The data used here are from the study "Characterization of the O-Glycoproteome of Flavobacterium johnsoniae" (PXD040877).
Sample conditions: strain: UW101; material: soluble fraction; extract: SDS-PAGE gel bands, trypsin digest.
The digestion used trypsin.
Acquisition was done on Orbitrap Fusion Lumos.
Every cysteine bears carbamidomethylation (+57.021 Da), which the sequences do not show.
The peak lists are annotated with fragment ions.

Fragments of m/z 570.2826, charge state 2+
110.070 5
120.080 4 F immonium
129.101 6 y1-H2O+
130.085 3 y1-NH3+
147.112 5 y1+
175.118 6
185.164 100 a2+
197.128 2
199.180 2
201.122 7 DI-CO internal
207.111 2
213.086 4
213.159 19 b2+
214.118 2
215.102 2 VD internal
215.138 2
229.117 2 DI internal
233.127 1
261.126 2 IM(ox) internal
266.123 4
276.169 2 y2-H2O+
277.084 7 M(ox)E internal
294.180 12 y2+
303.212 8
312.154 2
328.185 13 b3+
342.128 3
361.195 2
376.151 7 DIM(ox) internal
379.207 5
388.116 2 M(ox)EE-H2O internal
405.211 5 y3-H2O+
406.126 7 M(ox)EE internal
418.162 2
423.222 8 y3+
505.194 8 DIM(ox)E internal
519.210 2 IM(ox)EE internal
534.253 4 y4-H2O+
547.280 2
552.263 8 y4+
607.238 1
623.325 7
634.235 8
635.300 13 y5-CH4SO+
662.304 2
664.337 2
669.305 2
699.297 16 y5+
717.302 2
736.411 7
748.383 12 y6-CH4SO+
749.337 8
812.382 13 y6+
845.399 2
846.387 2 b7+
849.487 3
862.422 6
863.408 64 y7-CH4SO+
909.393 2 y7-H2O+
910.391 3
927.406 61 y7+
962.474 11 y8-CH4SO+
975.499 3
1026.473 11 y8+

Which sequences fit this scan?
LVDIM(ox)EEFK
Certainty: high, 99%
Likely also present: HQLPFILLSDEDKR (3+), giving y1+ 175.118, b2+ 266.123, y2+ 303.212, b3+ 379.207, y4+ 547.280, b5+ 623.325, y5+ 662.304, b6+ 736.411, y6+ 749.337, y7+ 862.422, y8+ 975.499